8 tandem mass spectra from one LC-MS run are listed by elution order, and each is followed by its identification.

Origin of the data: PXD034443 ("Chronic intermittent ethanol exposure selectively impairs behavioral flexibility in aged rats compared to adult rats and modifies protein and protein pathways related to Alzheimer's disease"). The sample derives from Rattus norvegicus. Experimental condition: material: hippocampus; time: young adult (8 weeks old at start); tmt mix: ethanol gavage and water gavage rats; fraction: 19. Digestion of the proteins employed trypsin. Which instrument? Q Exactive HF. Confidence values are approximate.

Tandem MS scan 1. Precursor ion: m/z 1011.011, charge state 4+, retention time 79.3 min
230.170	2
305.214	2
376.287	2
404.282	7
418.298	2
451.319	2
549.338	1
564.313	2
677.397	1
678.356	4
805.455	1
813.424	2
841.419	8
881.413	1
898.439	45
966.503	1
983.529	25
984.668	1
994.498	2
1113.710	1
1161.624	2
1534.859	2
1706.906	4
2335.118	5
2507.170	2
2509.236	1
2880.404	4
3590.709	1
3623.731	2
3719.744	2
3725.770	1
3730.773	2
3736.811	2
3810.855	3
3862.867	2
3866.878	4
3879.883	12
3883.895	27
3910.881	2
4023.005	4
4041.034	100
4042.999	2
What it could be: {"[TMTpro]-LMQQLQDLEEC[Carbamidomethyl]REELDGDEYEETK[TMTpro]K[TMTpro]": "90%"}
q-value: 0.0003; Protein's organism: Rattus norvegicus
Assignments:
intact tag: 305.21
b1: 418.30
y1: 451.32
b2: 549.34
b3: 677.40
b4: 805.46
y3: 984.67
y4: 1113.71
b7: 1161.62
y7: 1534.86
y9: 1706.91
b16: 2335.12
b18: 2507.17
y15: 2509.24
y18: 2880.40
b24: 3590.71
y24: 3623.73
precursor: 4041.03

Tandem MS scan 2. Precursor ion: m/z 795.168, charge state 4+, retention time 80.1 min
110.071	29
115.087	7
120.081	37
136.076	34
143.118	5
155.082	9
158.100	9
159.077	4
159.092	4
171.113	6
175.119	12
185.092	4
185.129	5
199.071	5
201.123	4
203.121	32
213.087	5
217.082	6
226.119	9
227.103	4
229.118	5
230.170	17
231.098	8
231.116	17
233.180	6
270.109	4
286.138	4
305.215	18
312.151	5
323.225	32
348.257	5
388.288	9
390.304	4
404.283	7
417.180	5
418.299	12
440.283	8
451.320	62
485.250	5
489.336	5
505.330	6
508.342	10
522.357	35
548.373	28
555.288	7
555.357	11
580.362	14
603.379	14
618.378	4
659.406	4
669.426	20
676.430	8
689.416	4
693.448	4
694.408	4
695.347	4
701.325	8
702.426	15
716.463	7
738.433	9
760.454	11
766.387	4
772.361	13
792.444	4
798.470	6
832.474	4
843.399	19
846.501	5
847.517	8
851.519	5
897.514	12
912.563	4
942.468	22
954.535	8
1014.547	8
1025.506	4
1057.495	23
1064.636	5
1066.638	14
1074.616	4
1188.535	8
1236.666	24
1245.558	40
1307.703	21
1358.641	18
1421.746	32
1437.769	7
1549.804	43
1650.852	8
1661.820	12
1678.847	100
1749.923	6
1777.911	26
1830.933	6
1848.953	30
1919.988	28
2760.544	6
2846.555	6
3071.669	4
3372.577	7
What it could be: {"[TMTpro]-ALEAAHGPGQANQEVAAMIDTEFAK[TMTpro]": "99%"}
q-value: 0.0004; Protein's organism: Rattus norvegicus
Assignments:
immonium H: 110.07
immonium F: 120.08
int VA-CO: 143.12
int GP: 155.08
int VA: 171.11
int DT-H2O: 199.07
int EV-CO: 201.12
int TE-H2O: 213.09
int DT: 217.08
int EV: 229.12
int TE: 231.10
intact tag: 305.22
a1: 348.26
y1: 451.32
b2: 489.34
y2-NH3: 505.33
y2: 522.36
b3: 618.38
y3: 669.43
b4: 689.42
b5: 760.45
y4: 798.47
b6: 897.51
b7: 954.54
y6: 1014.55
b10: 1236.67
b11: 1307.70
b12: 1421.75
b13: 1549.80
a14: 1650.85
b14-NH3: 1661.82
b14: 1678.85
a15: 1749.92
b15: 1777.91
b16-H2O: 1830.93
b16: 1848.95
b17: 1919.99

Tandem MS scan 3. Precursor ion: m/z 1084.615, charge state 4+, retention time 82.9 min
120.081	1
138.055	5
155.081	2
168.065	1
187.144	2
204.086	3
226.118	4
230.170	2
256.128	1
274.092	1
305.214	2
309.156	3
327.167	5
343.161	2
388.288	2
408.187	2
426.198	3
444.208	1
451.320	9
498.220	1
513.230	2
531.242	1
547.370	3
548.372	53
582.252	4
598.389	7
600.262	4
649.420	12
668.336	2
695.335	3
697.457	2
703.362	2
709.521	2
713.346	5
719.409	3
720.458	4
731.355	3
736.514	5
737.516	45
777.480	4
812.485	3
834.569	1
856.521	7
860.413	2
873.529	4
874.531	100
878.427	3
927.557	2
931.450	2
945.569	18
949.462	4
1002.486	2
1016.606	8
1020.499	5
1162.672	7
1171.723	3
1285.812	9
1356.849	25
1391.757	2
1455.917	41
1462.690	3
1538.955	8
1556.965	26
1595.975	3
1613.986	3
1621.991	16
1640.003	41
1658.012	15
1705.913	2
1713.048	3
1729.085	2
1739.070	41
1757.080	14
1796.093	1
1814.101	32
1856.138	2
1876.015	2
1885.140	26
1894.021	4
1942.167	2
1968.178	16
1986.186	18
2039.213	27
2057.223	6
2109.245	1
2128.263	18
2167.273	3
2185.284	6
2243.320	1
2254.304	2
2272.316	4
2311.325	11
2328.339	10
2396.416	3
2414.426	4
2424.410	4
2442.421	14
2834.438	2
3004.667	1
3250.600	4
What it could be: {"[TMTpro]-K[TMTpro]PPPGSLAVTTVGATAAGSGLPTGSTSSIFAAPGATPK[TMTpro]": "99%"}
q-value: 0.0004; Protein's organism: Rattus norvegicus
Assignments:
immonium F: 120.08
int PG: 155.08
int APG: 226.12
int PTG: 256.13
intact tag: 305.21
int PGAT: 327.17
int PTGS: 343.16
int PTGST: 444.21
y1: 451.32
int PTGSTS: 531.24
y2: 548.37
y3: 649.42
a1: 709.52
y4: 720.46
b1: 737.52
y5: 777.48
b2: 834.57
y6-H2O: 856.52
y6: 874.53
y7-H2O: 927.56
y7: 945.57
y8: 1016.61
b7: 1285.81
b8: 1356.85
b9: 1455.92
b10-H2O: 1538.96
b10: 1556.97
b11-H2O: 1640.00
b11: 1658.01
a12: 1729.09
b12-H2O: 1739.07
b12: 1757.08
b13-H2O: 1796.09
b13: 1814.10
y17-H2O: 1876.02
b14: 1885.14
y17: 1894.02
b15-H2O: 1968.18
b15: 1986.19
b16-H2O: 2039.21
b16: 2057.22
b17: 2128.26
b18-H2O: 2167.27
b18: 2185.28
b19-H2O: 2254.30
b19: 2272.32
b20-H2O: 2311.33
a21: 2414.43
b21-H2O: 2424.41
b21: 2442.42

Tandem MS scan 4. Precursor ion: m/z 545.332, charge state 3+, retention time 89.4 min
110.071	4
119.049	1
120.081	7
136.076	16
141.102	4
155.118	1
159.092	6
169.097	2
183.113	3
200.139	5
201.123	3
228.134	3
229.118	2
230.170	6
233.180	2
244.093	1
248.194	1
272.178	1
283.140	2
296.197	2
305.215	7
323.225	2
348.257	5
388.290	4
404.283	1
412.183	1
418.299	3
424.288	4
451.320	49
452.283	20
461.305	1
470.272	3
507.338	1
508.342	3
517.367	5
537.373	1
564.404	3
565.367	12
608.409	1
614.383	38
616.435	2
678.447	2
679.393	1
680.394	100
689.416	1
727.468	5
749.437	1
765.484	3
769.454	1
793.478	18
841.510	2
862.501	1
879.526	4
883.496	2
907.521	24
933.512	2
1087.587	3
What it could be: {"[TMTpro]-FLDINLYK[TMTpro]": "99%"}
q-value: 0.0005; Protein's organism: Rattus norvegicus
Assignments:
immonium F: 120.08
immonium Y: 136.08
int IN-CO: 200.14
int LD-CO: 201.12
int IN: 228.13
int LD: 229.12
intact tag: 305.22
a1: 424.29
y1: 451.32
b1: 452.28
a2: 537.37
b2: 565.37
y2: 614.38
b3: 680.39
y3: 727.47
a4: 765.48
b4: 793.48
y4: 841.51
a5: 879.53
b5: 907.52

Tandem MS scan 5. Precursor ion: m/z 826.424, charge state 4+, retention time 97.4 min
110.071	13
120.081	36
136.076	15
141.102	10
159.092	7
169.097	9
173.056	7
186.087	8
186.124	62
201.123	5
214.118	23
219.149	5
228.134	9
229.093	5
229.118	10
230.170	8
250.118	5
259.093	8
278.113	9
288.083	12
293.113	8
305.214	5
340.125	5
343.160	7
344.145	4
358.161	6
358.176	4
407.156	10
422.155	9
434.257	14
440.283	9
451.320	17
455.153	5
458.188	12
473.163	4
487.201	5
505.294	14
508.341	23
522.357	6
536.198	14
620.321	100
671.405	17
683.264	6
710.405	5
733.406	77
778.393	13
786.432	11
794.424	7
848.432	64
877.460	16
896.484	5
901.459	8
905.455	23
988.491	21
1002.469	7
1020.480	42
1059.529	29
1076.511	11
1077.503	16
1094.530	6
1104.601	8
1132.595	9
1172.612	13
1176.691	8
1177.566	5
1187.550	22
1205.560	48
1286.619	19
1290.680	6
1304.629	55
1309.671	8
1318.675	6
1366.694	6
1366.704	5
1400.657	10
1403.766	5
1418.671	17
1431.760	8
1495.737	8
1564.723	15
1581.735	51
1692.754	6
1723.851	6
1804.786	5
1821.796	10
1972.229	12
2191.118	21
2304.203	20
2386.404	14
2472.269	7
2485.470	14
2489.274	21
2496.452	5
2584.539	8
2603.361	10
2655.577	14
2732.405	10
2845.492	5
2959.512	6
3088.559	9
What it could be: {"[TMTpro]-NVEDIELWLYEVEGHLASDDYGK[TMTpro]": "90%"}
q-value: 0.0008
Assignments:
immonium H: 110.07
immonium Y: 136.08
immonium W: 159.09
intact tag: 305.21
y1: 451.32
y2: 508.34
y3: 671.41
y4: 786.43
y5: 901.46
y6: 988.49
y7: 1059.53
y8: 1172.61
y9: 1309.67
y10: 1366.69
y11: 1495.74
y13: 1723.85

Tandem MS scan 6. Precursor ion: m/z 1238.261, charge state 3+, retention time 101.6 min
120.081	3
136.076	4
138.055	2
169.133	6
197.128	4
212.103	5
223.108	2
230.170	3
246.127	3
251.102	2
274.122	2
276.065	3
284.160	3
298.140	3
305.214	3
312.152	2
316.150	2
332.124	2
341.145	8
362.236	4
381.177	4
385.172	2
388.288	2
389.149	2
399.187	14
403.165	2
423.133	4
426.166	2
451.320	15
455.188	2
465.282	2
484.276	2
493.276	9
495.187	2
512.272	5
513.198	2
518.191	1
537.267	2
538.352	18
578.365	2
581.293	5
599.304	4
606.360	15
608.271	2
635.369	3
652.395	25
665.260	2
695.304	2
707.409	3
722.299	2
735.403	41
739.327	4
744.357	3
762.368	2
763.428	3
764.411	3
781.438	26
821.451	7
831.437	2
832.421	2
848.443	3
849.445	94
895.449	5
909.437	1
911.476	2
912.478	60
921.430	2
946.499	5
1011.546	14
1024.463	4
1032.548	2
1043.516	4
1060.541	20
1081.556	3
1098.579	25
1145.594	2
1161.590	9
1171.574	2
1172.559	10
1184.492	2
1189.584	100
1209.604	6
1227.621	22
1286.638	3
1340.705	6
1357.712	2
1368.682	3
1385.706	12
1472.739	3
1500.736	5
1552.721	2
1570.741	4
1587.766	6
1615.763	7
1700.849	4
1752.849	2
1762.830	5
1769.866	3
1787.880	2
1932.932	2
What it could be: {"[TMTpro]-GMLENPNEPVSDLSYFDC[Carbamidomethyl]IESVMENSK[TMTpro]": "99%"}
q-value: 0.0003
Assignments:
immonium F: 120.08
immonium Y: 136.08
int PV-CO: 169.13
int PV: 197.13
int NP: 212.10
int SY-CO: 223.11
int C[Carbamidomethyl]I-CO: 246.13
int SY: 251.10
int C[Carbamidomethyl]I: 274.12
int DC[Carbamidomethyl]: 276.07
int PVS: 284.16
int SDL-H2O: 298.14
intact tag: 305.21
int SDL: 316.15
int ENP: 341.15
b1: 362.24
int DC[Carbamidomethyl]I: 389.15
int PVSD: 399.19
int C[Carbamidomethyl]IE: 403.17
int FDC[Carbamidomethyl]: 423.13
int YFD: 426.17
y1: 451.32
int ENPN: 455.19
a2: 465.28
b2: 493.28
int PVSDL: 512.27
int SYFD: 513.20
int DC[Carbamidomethyl]IE: 518.19
int PNEPV: 537.27
y2: 538.35
a3: 578.37
int PVSDLS: 599.30
b3: 606.36
y3-NH3: 635.37
y3: 652.40
a4: 707.41
b4: 735.40
y4-H2O: 763.43
y4-NH3: 764.41
y4: 781.44
a5: 821.45
b5-H2O: 831.44
b5-NH3: 832.42
b5: 849.45
y5-NH3: 895.45
y5: 912.48
b6: 946.50
y6: 1011.55
a7: 1032.55
b7-NH3: 1043.52
b7: 1060.54
y7-NH3: 1081.56
y7: 1098.58
a8: 1161.59
b8-H2O: 1171.57
b8-NH3: 1172.56
b8: 1189.58
y8-H2O: 1209.60
y8: 1227.62
b9: 1286.64
y9: 1340.71
a10: 1357.71
b10-NH3: 1368.68
b10: 1385.71
b11: 1472.74
y10: 1500.74
b12-NH3: 1570.74
b12: 1587.77
y11: 1615.76
b13: 1700.85
y12: 1762.83
b14-H2O: 1769.87
b14: 1787.88
b15-H2O: 1932.93

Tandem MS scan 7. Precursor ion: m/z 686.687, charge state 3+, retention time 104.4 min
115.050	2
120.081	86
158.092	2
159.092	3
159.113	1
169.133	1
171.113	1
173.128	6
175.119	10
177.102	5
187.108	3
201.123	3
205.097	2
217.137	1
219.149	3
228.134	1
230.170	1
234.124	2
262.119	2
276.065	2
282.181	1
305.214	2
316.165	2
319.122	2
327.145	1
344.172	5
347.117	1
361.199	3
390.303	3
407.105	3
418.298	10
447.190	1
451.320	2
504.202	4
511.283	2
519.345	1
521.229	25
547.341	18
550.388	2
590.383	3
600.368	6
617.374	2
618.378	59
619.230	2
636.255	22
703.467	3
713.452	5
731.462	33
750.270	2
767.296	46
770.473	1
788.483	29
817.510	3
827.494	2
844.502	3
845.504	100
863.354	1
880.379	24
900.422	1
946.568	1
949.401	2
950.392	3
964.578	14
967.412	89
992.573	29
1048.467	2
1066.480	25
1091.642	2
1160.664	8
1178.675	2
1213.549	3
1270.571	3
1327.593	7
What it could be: {"[TMTpro]-IEALGGFVSLMDC[Carbamidomethyl]WR": "99%"}
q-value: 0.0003; Protein's organism: Rattus norvegicus
Assignments:
int GG: 115.05
immonium F: 120.08
y1-NH3: 158.09
immonium W: 159.09
int VS-CO: 159.11
int LG: 171.11
int SL-CO: 173.13
y1: 175.12
int GF-CO: 177.10
int VS: 187.11
int SL: 201.12
int GF: 205.10
int LGG: 228.13
int GGF: 262.12
int DC[Carbamidomethyl]: 276.07
intact tag: 305.21
int C[Carbamidomethyl]W-CO: 319.12
y2-NH3: 344.17
int C[Carbamidomethyl]W: 347.12
y2: 361.20
a1: 390.30
int MDC[Carbamidomethyl]: 407.11
b1: 418.30
int SLMD: 447.19
y3-NH3: 504.20
a2: 519.35
y3: 521.23
b2: 547.34
a3: 590.38
b3-H2O: 600.37
b3: 618.38
y4-NH3: 619.23
y4: 636.26
a4: 703.47
b4-H2O: 713.45
b4: 731.46
y5-NH3: 750.27
y5: 767.30
b5-H2O: 770.47
b5: 788.48
a6: 817.51
b6-H2O: 827.49
b6: 845.50
y6-NH3: 863.35
y6: 880.38
y7-H2O: 949.40
y7-NH3: 950.39
a7: 964.58
y7: 967.41
b7: 992.57
y8-H2O: 1048.47
y8: 1066.48
b8: 1091.64
b9-H2O: 1160.66
b9: 1178.68
y9: 1213.55
y10: 1270.57
y11: 1327.59

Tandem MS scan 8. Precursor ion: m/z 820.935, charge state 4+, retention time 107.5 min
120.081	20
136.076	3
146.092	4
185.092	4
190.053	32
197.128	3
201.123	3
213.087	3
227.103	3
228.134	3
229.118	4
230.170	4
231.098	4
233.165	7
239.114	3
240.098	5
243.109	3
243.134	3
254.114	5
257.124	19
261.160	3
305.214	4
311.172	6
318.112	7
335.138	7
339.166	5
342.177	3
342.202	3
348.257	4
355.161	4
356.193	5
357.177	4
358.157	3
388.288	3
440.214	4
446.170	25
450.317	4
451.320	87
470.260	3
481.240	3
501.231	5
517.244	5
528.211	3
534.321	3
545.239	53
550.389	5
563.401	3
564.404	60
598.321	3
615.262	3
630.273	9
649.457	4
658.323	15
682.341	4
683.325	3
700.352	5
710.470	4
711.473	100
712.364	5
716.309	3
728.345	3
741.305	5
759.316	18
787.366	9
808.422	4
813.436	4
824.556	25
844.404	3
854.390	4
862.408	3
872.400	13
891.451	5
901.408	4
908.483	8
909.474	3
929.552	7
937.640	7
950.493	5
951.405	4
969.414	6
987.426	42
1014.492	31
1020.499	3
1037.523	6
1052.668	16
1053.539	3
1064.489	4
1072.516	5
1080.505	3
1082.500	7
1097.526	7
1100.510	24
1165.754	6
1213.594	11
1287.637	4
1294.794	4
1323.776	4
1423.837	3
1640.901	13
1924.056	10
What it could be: {"[Acetyl]-M[Oxidation]QQVLENLTELPSSTGAEEIDLIFLK[TMTpro]": "99%"}
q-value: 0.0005; Protein's organism: Rattus norvegicus
Assignments:
immonium F: 120.08
int PS: 185.09
b1: 190.05
int ID-CO: 201.12
int TE-H2O: 213.09
int QV: 228.13
int ID: 229.12
int TE: 231.10
int IF-CO: 233.17
int LE: 243.13
b2-CH4SO: 254.11
int QQ: 257.12
int IF: 261.16
intact tag: 305.21
b2: 318.11
int LEN-H2O: 339.17
int VLE: 342.20
int QQV: 356.19
int LEN: 357.18
b3: 446.17
y1: 451.32
int QVLE: 470.26
b4-CH4SO: 481.24
int PSSTGA: 501.23
a4: 517.24
b4-NH3: 528.21
b4: 545.24
y2: 564.40
b5: 658.32
y3: 711.47
b6: 787.37
y4: 824.56
b7: 901.41
y5: 937.64
b8-CH4SO: 950.49
b8: 1014.49
y6: 1052.67
b9-H2O: 1097.53
y7: 1165.75
y8: 1294.79
y9: 1423.84
y15: 1924.06